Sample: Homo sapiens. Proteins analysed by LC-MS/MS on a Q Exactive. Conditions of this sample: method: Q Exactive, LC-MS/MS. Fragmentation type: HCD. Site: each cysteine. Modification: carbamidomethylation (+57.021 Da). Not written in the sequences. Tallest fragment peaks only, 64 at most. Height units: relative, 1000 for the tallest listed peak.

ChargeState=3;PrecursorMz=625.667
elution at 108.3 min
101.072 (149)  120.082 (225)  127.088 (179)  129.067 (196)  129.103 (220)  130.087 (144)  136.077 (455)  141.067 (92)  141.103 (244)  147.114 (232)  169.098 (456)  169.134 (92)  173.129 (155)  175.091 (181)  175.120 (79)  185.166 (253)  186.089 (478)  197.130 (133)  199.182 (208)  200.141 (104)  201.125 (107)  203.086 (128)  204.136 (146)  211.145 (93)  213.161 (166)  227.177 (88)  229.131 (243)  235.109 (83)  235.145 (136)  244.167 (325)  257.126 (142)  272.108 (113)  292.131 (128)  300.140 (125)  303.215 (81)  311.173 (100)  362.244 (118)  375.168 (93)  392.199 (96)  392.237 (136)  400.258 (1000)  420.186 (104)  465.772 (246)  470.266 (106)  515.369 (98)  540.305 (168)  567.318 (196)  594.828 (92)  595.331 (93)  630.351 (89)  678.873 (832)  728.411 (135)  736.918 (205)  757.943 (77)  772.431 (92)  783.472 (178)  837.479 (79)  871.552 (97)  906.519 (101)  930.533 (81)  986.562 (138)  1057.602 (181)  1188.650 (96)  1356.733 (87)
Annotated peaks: 147.11 = y1; 303.22 = y2; 515.37 = y4; 871.55 = y7; 986.56 = y8; 1057.60 = y9; 1188.65 = y10; 594.83 = y10^2; 630.35 = y11^2; 1356.73 = y12; 678.87 = y12^2; 728.41 = y13^2; 129.07 = b2; 186.09 = b3; 257.13 = b4; 420.19 = b5; 129.10 = y1-18; 130.09 = y1-17; 101.07 = a2; 229.13 = a4; 292.13 = int. GAY; 300.14 = int. PAM; 470.27 = int. ENII; 136.08 = imm(Y); 595.33 = y10^2 iso1
Proposed peptide: AGGAYVPAMADENIIVRK
ID confidence: very strong, 99%
Modifications: none | Elemental formula: C82H135N23O25S | Bond coverage: 13 of 17 | Neutral mass: 1873.979 Da | Residues whose order the peaks leave open: A1-G2, E12-I14, I15-V16